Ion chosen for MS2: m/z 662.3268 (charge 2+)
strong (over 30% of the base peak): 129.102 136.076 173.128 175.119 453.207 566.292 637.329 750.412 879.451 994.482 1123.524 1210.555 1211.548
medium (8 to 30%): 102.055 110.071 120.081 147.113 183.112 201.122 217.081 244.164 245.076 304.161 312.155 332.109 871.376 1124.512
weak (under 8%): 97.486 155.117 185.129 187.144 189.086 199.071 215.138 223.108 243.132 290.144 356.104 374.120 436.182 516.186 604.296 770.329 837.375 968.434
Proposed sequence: LSEDEIALYDR
Conf.: very high, 99%
Modifications: none | Chemical formula: C57H90N14O22 | Precursor mass error: +2.7 ppm | Source protein: DNA damage tolerance protein RHC31 (AOS1, Q06624) | Location: 8-18 | Taxon: Saccharomyces cerevisiae | Residues whose order the peaks leave open: none
Fragment annotation:
  175.12 y(1)
  290.14 y(2)
  453.21 y(3)
  566.29 y(4)
  637.33 y(5)
  750.41 y(6)
  879.45 y(7)
  994.48 y(8)
  1123.52 y(9)
  1210.56 y(10)
  201.12 b(2)
  436.18 y(3)-NH3
  183.11 b(2)-H2O
  312.16 b(3)-H2O
  173.13 a(2)
  185.13 internal-IA
  189.09 internal-SE-CO
  199.07 internal-SE-H2O
  215.14 internal-EI-CO
  217.08 internal-SE
  243.13 internal-EI
  245.08 internal-ED
  332.11 internal-SED
  374.12 internal-EDE
  102.06 immonium E
  136.08 immonium Y
  1211.55 y(10) M+1

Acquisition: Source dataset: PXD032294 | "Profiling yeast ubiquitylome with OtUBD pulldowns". The analysed material came from Saccharomyces cerevisiae. Sample details: material: whole cell lysate, affinity pulldown eluate; medium: YPD; time: mid-exponential phase. Digest: trypsin. Acquisition was done on Q Exactive.